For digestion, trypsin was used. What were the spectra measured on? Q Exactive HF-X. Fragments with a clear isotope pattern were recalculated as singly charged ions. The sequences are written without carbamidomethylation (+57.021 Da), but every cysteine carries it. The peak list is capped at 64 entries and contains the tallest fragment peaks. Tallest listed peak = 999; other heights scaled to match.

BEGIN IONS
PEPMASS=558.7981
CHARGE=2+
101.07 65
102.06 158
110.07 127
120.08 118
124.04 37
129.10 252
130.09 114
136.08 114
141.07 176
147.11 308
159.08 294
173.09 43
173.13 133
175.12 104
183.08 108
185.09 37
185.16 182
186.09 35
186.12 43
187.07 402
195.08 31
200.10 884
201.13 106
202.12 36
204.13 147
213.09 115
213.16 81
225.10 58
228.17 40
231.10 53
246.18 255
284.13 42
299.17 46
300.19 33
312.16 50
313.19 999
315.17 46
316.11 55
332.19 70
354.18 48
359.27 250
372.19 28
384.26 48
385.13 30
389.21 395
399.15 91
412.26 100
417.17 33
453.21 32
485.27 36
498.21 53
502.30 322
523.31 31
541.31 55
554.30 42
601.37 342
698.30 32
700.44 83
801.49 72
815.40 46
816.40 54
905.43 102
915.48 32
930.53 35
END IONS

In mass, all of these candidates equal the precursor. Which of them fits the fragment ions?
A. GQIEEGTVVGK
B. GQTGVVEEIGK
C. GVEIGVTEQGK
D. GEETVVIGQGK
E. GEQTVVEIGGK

D, that is, GEETVVIGQGK. Matches among the b and y ions: 4 for A, 3 for B, 3 for C, 12 for D and 4 for E.

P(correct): 0.99
Annotation:
101.07	Q immonium
102.06	E immonium
129.10	y1-H2O
130.09	y1-NH3
147.11	y1
159.08	a2
186.12	y2-H2O
187.07	b2
204.13	y2
299.17	internal-IGQ
315.17	y3-NH3
316.11	b3
332.19	y3
372.19	y4-NH3
389.21	y4
399.15	b4-H2O
417.17	b4
485.27	y5-NH3
502.30	y5
601.37	y6
700.44	y7
801.49	y8
930.53	y9